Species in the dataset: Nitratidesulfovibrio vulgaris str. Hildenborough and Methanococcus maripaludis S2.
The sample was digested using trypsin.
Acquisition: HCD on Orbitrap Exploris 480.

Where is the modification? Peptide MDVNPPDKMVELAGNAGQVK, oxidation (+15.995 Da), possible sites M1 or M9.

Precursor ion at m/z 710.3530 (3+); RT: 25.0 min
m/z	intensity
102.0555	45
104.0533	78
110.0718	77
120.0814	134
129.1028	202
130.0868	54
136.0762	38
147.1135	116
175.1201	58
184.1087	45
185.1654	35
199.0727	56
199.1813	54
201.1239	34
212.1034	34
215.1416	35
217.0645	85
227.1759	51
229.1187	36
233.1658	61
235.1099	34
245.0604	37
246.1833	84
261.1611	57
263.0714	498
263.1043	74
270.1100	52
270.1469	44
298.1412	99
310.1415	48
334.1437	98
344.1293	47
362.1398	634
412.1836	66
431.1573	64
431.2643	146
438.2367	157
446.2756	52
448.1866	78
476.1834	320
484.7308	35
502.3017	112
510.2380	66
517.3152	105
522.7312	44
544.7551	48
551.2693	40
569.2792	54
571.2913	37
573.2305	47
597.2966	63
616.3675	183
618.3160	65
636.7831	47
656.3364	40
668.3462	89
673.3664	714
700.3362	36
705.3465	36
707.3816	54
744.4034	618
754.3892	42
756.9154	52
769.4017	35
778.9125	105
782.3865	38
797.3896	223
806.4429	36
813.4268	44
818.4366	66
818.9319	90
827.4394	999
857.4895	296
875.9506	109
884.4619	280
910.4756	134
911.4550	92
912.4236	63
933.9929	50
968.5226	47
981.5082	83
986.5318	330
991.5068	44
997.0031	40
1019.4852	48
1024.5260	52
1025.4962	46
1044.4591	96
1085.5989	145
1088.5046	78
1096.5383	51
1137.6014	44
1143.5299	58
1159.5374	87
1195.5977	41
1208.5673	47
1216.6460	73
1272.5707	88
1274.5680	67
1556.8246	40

Position of the modification: M1. Written out: M(+15.99)DVNPPDKMVELAGNAGQVK. It is M1, and not M9, that fits b2 at 263.0714, b3 at 362.1398 and y16++ at 827.4394.

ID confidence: almost certain
Peak identities: immonium E = 102.0555 | immonium M = 104.0533 | y1-H2O = 129.1028 | y1-NH3 = 130.0868 | y1 = 147.1135 | int. NP-CO = 184.1087 | b2-CH4SO = 199.0727 | int. VE-CO = 201.1239 | int. NP = 212.1034 | int. VE = 229.1187 | b2-H2O = 245.0604 | y2 = 246.1833 | b2 = 263.0714 | b3-CH4SO = 298.1412 | int. PPD = 310.1415 | a3 = 334.1437 | b3-H2O = 344.1293 | b3 = 362.1398 | b4-CH4SO = 412.1836 | y4 = 431.2643 | int. PPDK = 438.2367 | a4 = 448.1866 | b4 = 476.1834 | y5 = 502.3017 | b9++ = 522.7312 | int. PPDKM = 569.2792 | int. PDKMV = 571.2913 | b11++ = 636.7831 | y7-NH3 = 656.3364 | int. PPDKMV = 668.3462 | y7 = 673.3664 | int. PDKMVE = 700.3362 | y8 = 744.4034 | y15++ = 778.9125 | y16-H2O++ = 818.4366 | y16-NH3++ = 818.9319 | y16++ = 827.4394 | y9 = 857.4895 | y17-NH3++ = 875.9506 | y17++ = 884.4619 | y18++ = 933.9929 | y10-H2O = 968.5226 | y10 = 986.5318 | y19++ = 991.5068 | b9 = 1044.4591 | y11 = 1085.5989 | b10 = 1143.5299 | b11-CH4SO = 1208.5673 | y12 = 1216.6460 | b11 = 1272.5707 | y15 = 1556.8246